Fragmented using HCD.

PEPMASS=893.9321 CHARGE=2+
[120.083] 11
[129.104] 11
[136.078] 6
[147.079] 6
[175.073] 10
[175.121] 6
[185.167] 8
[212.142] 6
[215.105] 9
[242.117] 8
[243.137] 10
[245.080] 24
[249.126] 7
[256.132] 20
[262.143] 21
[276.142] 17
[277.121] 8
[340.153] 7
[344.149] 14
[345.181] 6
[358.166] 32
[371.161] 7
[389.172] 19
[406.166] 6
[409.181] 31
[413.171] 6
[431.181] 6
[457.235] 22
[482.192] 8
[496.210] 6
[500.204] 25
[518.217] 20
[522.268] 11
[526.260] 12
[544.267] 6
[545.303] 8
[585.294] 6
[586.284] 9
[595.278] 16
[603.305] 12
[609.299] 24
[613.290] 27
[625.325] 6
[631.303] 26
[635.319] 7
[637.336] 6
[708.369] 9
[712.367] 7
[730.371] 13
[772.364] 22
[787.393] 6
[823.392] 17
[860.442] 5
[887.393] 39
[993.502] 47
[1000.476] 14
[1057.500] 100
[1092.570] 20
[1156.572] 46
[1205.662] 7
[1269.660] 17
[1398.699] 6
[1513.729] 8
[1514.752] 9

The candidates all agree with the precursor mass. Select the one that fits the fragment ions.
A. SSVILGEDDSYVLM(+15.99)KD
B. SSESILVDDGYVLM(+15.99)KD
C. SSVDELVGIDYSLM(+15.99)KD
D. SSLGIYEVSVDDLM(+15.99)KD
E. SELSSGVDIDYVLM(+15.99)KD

C (SSVDELVGIDYSLM(+15.99)KD). Tally of matched b and y ions: 5 for A, 4 for B, 18 for C, 5 for D and 3 for E.

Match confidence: 0.99
Assignments: imm. Y = 136.078 | a2 = 147.079 | b2 = 175.073 | internal VD = 215.105 | internal EL = 243.137 | internal DE = 245.080 | b3-H2O = 256.132 | y2 = 262.143 | internal M(+15.99)K = 276.142 | internal DEL-H2O = 340.153 | internal VDE = 344.149 | y3-CH4SO = 345.181 | internal DEL = 358.166 | b4-H2O = 371.161 | b4 = 389.172 | y3 = 409.181 | internal SVDE = 431.181 | internal VDEL = 457.235 | b5-H2O = 500.204 | b5 = 518.217 | y4 = 522.268 | y5-CH4SO = 545.303 | a6 = 603.305 | y5 = 609.299 | b6-H2O = 613.290 | b6 = 631.303 | y6-CH4SO = 708.369 | b7-H2O = 712.367 | b7 = 730.371 | y6 = 772.364 | b8 = 787.393 | y7-CH4SO = 823.392 | y7 = 887.393 | y9-CH4SO = 993.502 | y8 = 1000.476 | y9 = 1057.500 | y10-CH4SO = 1092.570 | y10 = 1156.572 | y11-CH4SO = 1205.662 | y11 = 1269.660 | y12 = 1398.699 | y13 = 1513.729